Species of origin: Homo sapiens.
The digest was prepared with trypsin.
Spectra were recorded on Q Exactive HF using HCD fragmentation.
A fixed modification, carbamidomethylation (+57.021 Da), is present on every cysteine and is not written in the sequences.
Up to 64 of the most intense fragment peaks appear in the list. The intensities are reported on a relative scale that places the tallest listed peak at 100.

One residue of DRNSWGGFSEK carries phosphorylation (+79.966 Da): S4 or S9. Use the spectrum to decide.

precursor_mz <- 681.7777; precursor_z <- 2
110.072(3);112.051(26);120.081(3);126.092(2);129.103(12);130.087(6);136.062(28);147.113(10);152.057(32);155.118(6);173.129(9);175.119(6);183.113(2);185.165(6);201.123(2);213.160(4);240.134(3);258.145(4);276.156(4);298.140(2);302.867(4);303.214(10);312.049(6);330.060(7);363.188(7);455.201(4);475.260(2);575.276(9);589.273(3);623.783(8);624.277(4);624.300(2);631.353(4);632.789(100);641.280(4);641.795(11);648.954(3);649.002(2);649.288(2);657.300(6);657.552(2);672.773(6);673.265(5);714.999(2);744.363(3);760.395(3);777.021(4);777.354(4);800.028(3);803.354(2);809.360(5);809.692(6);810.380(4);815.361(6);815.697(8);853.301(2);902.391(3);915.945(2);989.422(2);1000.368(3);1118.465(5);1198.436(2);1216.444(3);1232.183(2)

The ions y3 at 363.188, y7 at 810.380 and b8 at 1000.368 fit S4 and not S9. It sits on S4: DRNS[Phospho]WGGFSEK.

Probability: 99%
Annotation:
| m/z | ion |
|---|---|
| 632.789 | parent-98(2+) |
| 129.103 | y1-18 |
| 147.113 | y1 |
| 575.276 | y10-98(2+) |
| 363.188 | y3 |
| 130.087 | y1-17 |
| 672.773 | parent-18(2+) |
| 673.265 | parent-17(2+) |
| 1118.465 | b10-98 |
| 455.201 | b4-98 |
| 810.380 | y7 |
| 276.156 | y2 |
| 258.145 | y2-18 |
| 641.280 | b5-98 |
| 120.081 | F immonium |
| 1216.444 | b10 |
| 1000.368 | b8 |
| 902.391 | b8-98 |
| 853.301 | b7 |
| 1198.436 | b10-18 |
| 989.422 | b9-98 |
| 624.300 | y6 |